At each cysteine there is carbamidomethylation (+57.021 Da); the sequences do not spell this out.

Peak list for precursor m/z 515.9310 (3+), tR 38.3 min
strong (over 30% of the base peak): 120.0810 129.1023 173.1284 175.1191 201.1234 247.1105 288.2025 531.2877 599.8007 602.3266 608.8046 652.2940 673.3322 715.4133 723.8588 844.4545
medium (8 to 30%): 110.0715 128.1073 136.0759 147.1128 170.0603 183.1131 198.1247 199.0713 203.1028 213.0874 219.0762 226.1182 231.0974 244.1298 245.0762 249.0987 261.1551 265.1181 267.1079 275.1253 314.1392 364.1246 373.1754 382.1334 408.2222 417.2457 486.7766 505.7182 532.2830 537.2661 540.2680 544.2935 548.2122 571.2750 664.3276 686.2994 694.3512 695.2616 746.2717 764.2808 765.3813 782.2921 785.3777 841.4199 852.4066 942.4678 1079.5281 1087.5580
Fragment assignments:
* 175.1191 = y1
* 288.2025 = y2
* 417.2457 = y3
* 531.2877 = y4
* 602.3266 = y5
* 715.4133 = y6
* 844.4545 = y7
* 486.7766 = y8++
* 544.2935 = y9++
* 608.8046 = y10++
* 673.3322 = y11++
* 723.8588 = y12++
* 201.1234 = b2
* 599.8007 = y10-H2O++
* 664.3276 = y11-H2O++
* 183.1131 = b2-H2O
* 173.1284 = a2
* 203.1028 = int(TE-CO)
* 213.0874 = int(TE-H2O)
* 231.0974 = int(TE)
* 244.1298 = int(N[Deamidated]K)
* 245.0762 = int(EN[Deamidated])
Best hit: VTEEN[Deamidated]KELANELR
Assignment confidence: confident
Modifications: deamidation on N5
Molecular formula: C64H108N18O26
Theoretical neutral mass: 1544.7682 Da
Backbone bonds with an ion: 12 of 12
Protein match: Thrombospondin-1 (THBS1, P07996)
Location: 301-313
Protein's organism: Homo sapiens
Observed mass: 1544.771 Da

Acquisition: The material is from Homo sapiens. Recorded for this sample: material: peripheral blood mononuclear cell nuclear extract; treatment: none (nuclear proteome); extract: nuclear extract, FASP digest; method: label-free, SAX fractionation; fraction: SAX pH 3. Proteolysis: trypsin. Ions fragmented via HCD.